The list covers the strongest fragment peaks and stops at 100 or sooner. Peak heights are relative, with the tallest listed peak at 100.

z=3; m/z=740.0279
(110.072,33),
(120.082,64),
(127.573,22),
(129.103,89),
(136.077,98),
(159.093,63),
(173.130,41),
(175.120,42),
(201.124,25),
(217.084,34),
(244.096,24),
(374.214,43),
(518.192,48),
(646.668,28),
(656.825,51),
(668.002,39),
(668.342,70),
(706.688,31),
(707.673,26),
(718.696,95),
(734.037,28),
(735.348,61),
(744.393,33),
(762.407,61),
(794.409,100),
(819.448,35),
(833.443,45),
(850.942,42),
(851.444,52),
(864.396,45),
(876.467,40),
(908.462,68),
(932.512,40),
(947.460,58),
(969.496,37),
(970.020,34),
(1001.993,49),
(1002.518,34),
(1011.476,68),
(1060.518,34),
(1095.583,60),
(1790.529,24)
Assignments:
- y1 +R, 175.12
- y11^2+, 656.83
- y13^2+ +FK, 794.41
- y14^2+ +I, 850.94
- y15^2+ +D, 908.46
- y16^3+ +W, 668.00
- b2 +TD, 217.08
- b4 +WD, 518.19
- y13-CH4SO^2+, 762.41
- y15-CH4SO^2+, 876.47
- precursor-CH4SO^3+, 718.70
- Imm-F, 120.08
- Imm-W, 159.09
- y16^3+ 13C, 668.34
- y14^2+ 13C, 851.44
ID: TDWDIFKSLAERFSEM[Oxidation]AR, 90%
Elemental formula: C98H148N26O31S; Calculated mass: 2217.0525 Da; Matched intensity: 43%; Cleavages seen: 6 of 17; Taxon: Acididesulfobacillus acetoxydans; Measured neutral mass: 2217.062 Da; Stretches of unproven order: T1-D2, F6-K7, S8-A17

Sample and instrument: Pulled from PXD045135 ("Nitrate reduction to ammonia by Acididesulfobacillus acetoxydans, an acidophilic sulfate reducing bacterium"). This one is from Acididesulfobacillus acetoxydans. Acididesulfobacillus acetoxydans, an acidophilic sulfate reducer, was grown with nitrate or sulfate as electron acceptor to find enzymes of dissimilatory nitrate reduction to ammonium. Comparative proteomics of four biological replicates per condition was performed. The sample was digested using trypsin. Fragmentation was carried out by HCD, with Orbitrap Exploris 480 as the instrument.